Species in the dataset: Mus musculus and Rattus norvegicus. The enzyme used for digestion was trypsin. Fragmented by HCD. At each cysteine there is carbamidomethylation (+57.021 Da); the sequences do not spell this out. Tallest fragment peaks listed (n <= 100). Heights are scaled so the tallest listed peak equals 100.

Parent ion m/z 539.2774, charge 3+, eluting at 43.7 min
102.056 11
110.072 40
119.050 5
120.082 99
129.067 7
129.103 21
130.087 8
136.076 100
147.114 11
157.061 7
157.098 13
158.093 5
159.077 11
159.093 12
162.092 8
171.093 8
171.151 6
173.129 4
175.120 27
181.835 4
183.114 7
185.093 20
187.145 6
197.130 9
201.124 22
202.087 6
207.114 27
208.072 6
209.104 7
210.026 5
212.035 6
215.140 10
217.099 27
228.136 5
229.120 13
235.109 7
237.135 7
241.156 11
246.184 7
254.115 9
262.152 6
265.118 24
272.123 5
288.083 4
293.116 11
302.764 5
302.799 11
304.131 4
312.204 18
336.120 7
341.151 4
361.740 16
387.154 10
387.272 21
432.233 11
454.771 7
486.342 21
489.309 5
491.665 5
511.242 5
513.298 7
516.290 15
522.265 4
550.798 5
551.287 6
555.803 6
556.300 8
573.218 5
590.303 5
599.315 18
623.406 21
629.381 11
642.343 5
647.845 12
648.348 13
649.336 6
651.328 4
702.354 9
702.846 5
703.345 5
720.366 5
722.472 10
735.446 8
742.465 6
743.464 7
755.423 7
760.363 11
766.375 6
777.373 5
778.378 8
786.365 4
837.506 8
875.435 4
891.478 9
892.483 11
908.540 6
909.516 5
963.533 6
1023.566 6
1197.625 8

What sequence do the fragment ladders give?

The precursor ion (m/z 539.2774, charge 3+) has a neutral mass of 1614.810 Da.

Reading from the C-terminal end, the y series starts at water plus a proton (19.018):
y1 175.120: +156.102 = R
y3 387.272: +212.152 = a gap, perhaps L/I + V
y4 486.342: +99.070 = V
y5 623.406: +137.064 = H
y6 722.472: +99.066 = V
y7 837.506: +115.034 = D
y8 908.540: +71.034 = A
y9 1023.566: +115.026 = D
y11 1197.625: +174.059 = possibly S + S
Gap from the last y ion to MH+: 418.19 = an unread stretch

Putting the steps together: [418.19 Da][174.059 Da]DADVHV[212.152 Da]R. This is not a full sequence.

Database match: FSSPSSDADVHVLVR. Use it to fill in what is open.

- FSSP: calculated 418.185, observed 418.19
- SS: calculated 174.064, observed 174.059
- LV: calculated 212.152, observed 212.152
Total: 1614.800 Da calculated, 1614.810 Da from the precursor.

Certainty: secure
Assignments: {"120.082": "imm. F", "110.072": "imm. H", "217.099": "b2-H2O+", "207.114": "a2+", "175.120": "y1+", "486.342": "y4+", "623.406": "y5+", "387.272": "y3+", "312.204": "y5++", "599.315": "y11++", "361.740": "y6++", "648.348": "y12++ M+1", "647.845": "y12++", "432.233": "y12+++", "722.472": "y6+", "387.154": "int PSSD", "254.115": "int SSP-H2O", "1197.625": "y11+", "837.506": "y7+", "556.300": "y10++ M+1", "235.109": "b2+", "454.771": "y8++", "555.803": "y10++", "1023.566": "y9+", "908.540": "y8+", "272.123": "int SSP", "573.218": "int PSSDAD", "158.093": "y1-NH3+", "590.303": "y11-H2O++", "304.131": "b3-H2O+"}